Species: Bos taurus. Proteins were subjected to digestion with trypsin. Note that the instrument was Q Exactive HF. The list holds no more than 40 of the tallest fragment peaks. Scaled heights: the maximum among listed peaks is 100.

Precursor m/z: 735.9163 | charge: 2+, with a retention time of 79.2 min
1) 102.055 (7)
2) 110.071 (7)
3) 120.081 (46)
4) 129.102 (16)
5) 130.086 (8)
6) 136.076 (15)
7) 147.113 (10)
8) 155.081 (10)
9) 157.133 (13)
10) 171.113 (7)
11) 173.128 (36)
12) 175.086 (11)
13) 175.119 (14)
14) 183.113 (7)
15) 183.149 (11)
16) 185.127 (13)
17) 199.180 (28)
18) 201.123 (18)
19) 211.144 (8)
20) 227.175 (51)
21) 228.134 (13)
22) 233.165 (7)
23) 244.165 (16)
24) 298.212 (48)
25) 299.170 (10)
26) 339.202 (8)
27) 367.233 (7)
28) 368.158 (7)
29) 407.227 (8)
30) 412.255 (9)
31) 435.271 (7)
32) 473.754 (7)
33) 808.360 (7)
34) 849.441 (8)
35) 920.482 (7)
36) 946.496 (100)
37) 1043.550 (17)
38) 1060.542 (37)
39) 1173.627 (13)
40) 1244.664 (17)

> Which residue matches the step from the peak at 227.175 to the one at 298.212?
The gap comes to 71.037. The residue that fits is alanine (A), residue mass 71.037.

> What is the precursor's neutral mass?
Taking the proton mass 1.00728 off the m/z and then multiplying by 2 gives 1469.818 Da.

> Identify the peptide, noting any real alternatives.
LLALNPDAVELFR
Confidence: confident, 99%

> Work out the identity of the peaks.
102.06 (immonium E) | 120.08 (immonium F) | 157.13 (LA-CO internal) | 171.11 (AV internal) | 175.12 (y1) | 185.13 (LA internal) | 199.18 (a2) | 227.18 (b2) | 228.13 (LN internal) | 298.21 (b3) | 299.17 (ALN internal) | 412.26 (LALN internal) | 435.27 (y3) | 473.75 (y8(2+)) | 849.44 (y7) | 946.50 (y8) | 1060.54 (y9) | 1173.63 (y10) | 1244.66 (y11)

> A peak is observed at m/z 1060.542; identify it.
The signal at m/z 1060.542 is annotated y9: the last 9 residues (NPDAVELFR), charge 1+.